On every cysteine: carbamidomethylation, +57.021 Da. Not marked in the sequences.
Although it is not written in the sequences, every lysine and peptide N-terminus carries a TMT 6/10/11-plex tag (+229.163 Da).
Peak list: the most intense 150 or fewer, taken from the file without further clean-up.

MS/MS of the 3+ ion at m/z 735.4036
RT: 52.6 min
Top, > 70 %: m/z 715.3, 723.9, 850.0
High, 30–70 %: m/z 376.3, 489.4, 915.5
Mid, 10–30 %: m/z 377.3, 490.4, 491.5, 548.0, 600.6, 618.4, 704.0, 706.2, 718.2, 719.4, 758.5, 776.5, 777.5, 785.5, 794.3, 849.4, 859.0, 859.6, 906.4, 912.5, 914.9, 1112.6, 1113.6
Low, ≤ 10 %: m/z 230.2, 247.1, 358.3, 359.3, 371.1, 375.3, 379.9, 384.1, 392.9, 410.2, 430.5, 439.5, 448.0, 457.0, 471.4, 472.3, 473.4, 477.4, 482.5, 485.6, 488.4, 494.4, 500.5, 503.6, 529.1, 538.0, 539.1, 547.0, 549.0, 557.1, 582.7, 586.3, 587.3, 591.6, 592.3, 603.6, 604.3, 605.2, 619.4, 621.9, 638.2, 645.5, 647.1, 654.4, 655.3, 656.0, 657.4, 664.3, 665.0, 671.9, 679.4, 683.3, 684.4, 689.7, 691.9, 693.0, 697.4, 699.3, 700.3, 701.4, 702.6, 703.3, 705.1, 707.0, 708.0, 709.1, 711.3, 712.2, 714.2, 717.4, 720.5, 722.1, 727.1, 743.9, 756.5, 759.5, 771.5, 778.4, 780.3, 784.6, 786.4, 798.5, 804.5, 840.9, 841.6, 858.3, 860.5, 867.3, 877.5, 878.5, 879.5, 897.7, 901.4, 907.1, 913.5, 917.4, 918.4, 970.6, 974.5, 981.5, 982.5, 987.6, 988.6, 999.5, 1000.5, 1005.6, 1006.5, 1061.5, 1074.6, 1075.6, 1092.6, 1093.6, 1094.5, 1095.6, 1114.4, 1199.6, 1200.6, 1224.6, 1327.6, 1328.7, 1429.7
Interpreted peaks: 376.3: y1; 489.4: y2; 618.4: y3; 719.4: y4; 776.5: y5; 877.5: y6; 1092.6: y8; 547.0: y8++; 647.1: y10++; 683.3: b4; 784.6: b5; 912.5: b6; 999.5: b7; 500.5: b7++; 1112.6: b8; 1199.6: b9; 600.6: b9++; 1327.6: b10; 715.3: b11++; 794.3: b13++; 758.5: y5-H2O; 859.6: y6-H2O; 987.6: y7-H2O; 988.6: y7-NH3; 1075.6: y8-NH3; 538.0: y8-H2O++; 981.5: b7-H2O; 982.5: b7-NH3; 548.0: b8-H2O++; 849.4: b14-H2O++; 914.9: b15++ or y15-H2O++; 377.3: y1 isotope; 490.4: y2 isotope; 619.4: y3 isotope; 720.5: y4 isotope; 777.5: y5 isotope; 878.5: y6 isotope; 913.5: b6 isotope
Peptide: QNPNTQSLSQTGTELK (almost certain)
PTMs: only the fixed ones
Theoretical neutral mass: 2203.1850 Da
Error: +1.8 ppm
Order not shown by the fragments: Q1-N4

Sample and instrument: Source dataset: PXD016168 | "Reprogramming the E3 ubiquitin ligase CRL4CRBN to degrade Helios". This one is from Homo sapiens. Recorded for this sample: run type: fraction series; strain: Jurkat; material: cells; health: T-cell acute lymphoblastic leukemia cell line; time: 4 hours; tmt channels: vehicle (DMSO) x3, ALV1 1 µM, ALV2 1 µM; fraction: 2. The peptides come from proteins digested with trypsin. These are CID spectra acquired on Orbitrap Fusion Lumos. The fragment scans are low resolution (about ±0.5 m/z).